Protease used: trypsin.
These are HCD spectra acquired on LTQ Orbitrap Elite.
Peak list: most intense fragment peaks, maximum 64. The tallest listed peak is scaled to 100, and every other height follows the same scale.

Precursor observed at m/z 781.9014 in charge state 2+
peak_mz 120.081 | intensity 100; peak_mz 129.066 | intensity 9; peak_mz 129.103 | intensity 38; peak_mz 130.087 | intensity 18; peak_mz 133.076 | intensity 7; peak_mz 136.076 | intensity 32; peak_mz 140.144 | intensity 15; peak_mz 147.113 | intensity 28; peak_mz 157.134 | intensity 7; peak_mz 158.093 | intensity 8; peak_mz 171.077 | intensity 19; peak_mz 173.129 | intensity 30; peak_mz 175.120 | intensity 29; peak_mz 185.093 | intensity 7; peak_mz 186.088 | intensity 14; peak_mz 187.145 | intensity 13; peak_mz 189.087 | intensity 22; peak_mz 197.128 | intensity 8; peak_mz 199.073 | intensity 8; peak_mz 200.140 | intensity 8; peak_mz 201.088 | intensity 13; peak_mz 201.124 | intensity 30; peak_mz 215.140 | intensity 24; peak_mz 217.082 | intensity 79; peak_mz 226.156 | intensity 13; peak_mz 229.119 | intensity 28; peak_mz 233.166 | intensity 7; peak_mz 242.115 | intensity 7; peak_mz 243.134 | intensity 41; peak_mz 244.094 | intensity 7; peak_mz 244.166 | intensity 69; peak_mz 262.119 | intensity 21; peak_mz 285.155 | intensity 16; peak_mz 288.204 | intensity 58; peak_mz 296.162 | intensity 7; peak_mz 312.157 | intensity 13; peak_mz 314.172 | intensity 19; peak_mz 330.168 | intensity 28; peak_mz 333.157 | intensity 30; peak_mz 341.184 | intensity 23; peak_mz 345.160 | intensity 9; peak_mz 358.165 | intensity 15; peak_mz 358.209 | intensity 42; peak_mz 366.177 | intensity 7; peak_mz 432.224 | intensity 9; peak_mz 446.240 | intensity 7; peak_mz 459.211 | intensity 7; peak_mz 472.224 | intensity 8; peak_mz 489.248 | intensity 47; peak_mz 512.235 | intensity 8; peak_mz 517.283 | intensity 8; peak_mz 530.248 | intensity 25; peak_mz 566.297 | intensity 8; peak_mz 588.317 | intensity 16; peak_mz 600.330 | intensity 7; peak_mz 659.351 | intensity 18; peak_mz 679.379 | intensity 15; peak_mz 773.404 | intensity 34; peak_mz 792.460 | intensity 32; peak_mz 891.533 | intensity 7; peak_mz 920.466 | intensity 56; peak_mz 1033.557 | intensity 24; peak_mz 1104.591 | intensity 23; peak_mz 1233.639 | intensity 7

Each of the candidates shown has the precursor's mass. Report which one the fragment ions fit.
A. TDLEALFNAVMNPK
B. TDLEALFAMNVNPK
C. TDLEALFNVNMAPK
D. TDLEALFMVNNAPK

A. b and y ions matched to peaks: 16 for A, 13 for B, 14 for C and 12 for D.

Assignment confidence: almost certain
Annotation: 120.081 -> imm(F) | 129.103 -> y1-H2O | 130.087 -> y1-NH3 | 147.113 -> y1 | 158.093 -> internal NA-CO | 186.088 -> internal NA | 189.087 -> a2 | 199.073 -> b2-H2O | 201.088 -> internal EA | 201.124 -> internal DL-CO | 215.140 -> internal LE-CO | 217.082 -> b2 | 226.156 -> y2-H2O | 229.119 -> internal DL | 243.134 -> internal LE | 244.166 -> y2 | 262.119 -> internal FN | 285.155 -> internal NAV | 296.162 -> internal LEA-H2O | 312.157 -> b3-H2O | 314.172 -> internal LEA | 330.168 -> b3 | 333.157 -> internal FNA | 341.184 -> y3-NH3 | 345.160 -> internal VMN | 358.165 -> internal DLE | 358.209 -> y3 | 432.224 -> internal FNAV | 446.240 -> internal ALFN | 459.211 -> b4 | 472.224 -> y4-NH3 | 489.248 -> y4 | 512.235 -> b5-H2O | 517.283 -> y9++ | 530.248 -> b5 | 588.317 -> y5 | 659.351 -> y6 | 773.404 -> y7 | 920.466 -> y8 | 1033.557 -> y9 | 1104.591 -> y10 | 1233.639 -> y11